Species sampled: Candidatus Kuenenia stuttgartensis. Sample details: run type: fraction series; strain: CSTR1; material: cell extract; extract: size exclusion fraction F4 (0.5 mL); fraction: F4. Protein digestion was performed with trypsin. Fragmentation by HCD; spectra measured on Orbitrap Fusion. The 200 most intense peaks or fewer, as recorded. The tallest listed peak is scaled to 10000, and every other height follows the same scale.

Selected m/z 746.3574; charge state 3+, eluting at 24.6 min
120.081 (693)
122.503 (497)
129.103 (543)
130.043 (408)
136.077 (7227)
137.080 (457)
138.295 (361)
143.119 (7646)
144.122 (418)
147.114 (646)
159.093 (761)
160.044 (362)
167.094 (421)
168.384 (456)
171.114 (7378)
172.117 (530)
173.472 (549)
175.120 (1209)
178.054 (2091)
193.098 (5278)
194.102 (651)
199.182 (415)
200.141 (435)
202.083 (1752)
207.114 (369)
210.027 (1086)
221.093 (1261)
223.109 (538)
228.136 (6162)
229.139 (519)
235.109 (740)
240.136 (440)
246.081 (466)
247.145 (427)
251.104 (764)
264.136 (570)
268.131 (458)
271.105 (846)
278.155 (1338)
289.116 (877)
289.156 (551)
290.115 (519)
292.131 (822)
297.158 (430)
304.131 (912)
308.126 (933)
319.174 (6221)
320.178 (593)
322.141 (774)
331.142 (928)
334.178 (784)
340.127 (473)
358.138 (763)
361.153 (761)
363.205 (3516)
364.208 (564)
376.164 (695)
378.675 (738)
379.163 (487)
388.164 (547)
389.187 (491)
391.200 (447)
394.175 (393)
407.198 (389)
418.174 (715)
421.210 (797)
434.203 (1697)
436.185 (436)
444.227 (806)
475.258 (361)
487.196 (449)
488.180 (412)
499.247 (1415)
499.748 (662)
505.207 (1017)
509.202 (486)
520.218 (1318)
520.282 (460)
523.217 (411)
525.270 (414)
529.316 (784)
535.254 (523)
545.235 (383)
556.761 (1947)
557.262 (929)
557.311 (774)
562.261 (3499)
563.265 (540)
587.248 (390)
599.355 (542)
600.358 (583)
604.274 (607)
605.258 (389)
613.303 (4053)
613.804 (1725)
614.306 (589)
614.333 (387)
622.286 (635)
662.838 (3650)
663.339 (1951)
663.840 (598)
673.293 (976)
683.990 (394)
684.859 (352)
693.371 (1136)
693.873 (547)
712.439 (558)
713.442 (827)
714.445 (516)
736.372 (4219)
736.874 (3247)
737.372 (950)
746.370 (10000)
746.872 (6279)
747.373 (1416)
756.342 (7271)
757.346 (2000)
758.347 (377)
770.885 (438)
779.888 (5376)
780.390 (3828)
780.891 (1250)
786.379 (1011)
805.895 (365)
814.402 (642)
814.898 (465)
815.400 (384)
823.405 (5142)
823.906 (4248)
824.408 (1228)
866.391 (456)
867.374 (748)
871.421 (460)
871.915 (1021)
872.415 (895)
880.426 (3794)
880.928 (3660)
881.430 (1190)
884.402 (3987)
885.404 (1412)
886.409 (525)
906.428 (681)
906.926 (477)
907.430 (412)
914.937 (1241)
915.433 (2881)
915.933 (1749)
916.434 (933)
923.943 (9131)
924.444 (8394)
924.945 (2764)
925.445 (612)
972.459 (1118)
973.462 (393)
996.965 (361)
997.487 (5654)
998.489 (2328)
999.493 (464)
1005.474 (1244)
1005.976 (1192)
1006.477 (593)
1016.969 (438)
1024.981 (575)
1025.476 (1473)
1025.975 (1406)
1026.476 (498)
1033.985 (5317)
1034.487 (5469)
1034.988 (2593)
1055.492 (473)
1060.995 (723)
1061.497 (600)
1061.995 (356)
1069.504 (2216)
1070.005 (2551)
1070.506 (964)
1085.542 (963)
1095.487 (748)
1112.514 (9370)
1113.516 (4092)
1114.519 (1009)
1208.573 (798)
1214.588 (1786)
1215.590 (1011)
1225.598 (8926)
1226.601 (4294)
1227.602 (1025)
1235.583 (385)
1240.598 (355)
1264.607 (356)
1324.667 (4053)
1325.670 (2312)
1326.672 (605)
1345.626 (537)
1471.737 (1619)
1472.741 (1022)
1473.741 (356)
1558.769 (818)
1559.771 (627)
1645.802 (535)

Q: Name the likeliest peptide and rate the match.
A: VAGYSNSSFVIDLQH[+57.0215]QDGSR, 90%

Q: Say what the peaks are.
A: 175.12: y1 | 319.17: y3 | 434.20: y4 | 562.26: y5 | 756.34: y6 | 378.68: y6^2 | 884.40: y7 | 997.49: y8 | 499.25: y8^2 | 1112.51: y9 | 556.76: y9^2 | 1225.60: y10 | 613.30: y10^2 | 1324.67: y11 | 662.84: y11^2 | 1471.74: y12 | 736.37: y12^2 | 1558.77: y13 | 779.89: y13^2 | 1645.80: y14 | 823.41: y14^2 | 880.43: y15^2 | 923.94: y16^2 | 1005.47: y17^2 | 1033.99: y18^2 | 1069.50: y19^2 | 171.11: b2 | 228.14: b3 | 391.20: b4 | 1240.60: b12 | 545.24: y5-NH3 | 866.39: y7-H2O | 867.37: y7-NH3 | 1095.49: y9-NH3 | 1208.57: y10-NH3 | 770.89: y13-H2O^2 | 814.40: y14-H2O^2 | 871.42: y15-H2O^2 | 871.92: y15-NH3^2 | 914.94: y16-H2O^2 | 915.43: y16-NH3^2 | 996.97: y17-NH3^2 | 1024.98: y18-H2O^2 | 1025.48: y18-NH3^2 | 1061.00: y19-NH3^2 | 143.12: a2 | 200.14: a3 | 363.21: a4 | 193.10: internal GY-CO | 202.08: internal SN | 207.11: internal SF-CO | 221.09: internal GY | 223.11: internal YS-CO | 235.11: internal SF | 247.15: internal FV | 251.10: internal YS | 271.11: internal SNS-H2O | 289.12: internal SNS | 290.12: internal GYS-H2O | 292.13: internal AGY | 304.13: internal SSF-H2O | 308.13: internal GYS | 322.14: internal SSF | 334.18: internal SFV | 379.16: internal AGYS | 421.21: internal SSFV | 436.19: internal NSSF | 475.26: internal FVID | 120.08: imm F | 136.08: imm Y | 137.08: imm Y M+1 | 144.12: a2 M+1 | 172.12: b2 M+1 | 194.10: internal GY-CO M+1 | 229.14: b3 M+1 | 320.18: y3 M+1 | 364.21: a4 M+1 | 499.75: y8^2 M+1 | 557.26: y9^2 M+1 | 563.27: y5 M+1 | 613.80: y10^2 M+1 | 614.31: y10^2 M+2 | 663.34: y11^2 M+1 | 663.84: y11^2 M+2 | 736.87: y12^2 M+1 | 737.37: y12^2 M+2 | 757.35: y6 M+1 | 758.35: y6 M+2 | 780.39: y13^2 M+1 | 780.89: y13^2 M+2 | 814.90: y14-H2O^2 M+1 | 815.40: y14-H2O^2 M+2 | 823.91: y14^2 M+1 | 824.41: y14^2 M+2 | 872.42: y15-NH3^2 M+1 | 880.93: y15^2 M+1 | 881.43: y15^2 M+2 | 885.40: y7 M+1 | 886.41: y7 M+2 | 915.93: y16-NH3^2 M+1 | 916.43: y16-NH3^2 M+2 | 924.44: y16^2 M+1 | 924.95: y16^2 M+2 | 925.45: y16^2 M+3 | 998.49: y8 M+1 | 999.49: y8 M+2 | 1005.98: y17^2 M+1 | 1006.48: y17^2 M+2 | 1025.98: y18-NH3^2 M+1 | 1026.48: y18-NH3^2 M+2 | 1034.49: y18^2 M+1 | 1034.99: y18^2 M+2 | 1061.50: y19-NH3^2 M+1 | 1062.00: y19-NH3^2 M+2 | 1070.01: y19^2 M+1 | 1070.51: y19^2 M+2 | 1113.52: y9 M+1 | 1114.52: y9 M+2 | 1226.60: y10 M+1 | 1227.60: y10 M+2 | 1325.67: y11 M+1 | 1326.67: y11 M+2 | 1472.74: y12 M+1 | 1473.74: y12 M+2 | 1559.77: y13 M+1

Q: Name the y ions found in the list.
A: y1, y3, y4, y5, y6, y7, y8, y9, y10, y11, y12, y13, y14, y15, y16, y17, y18 and y19.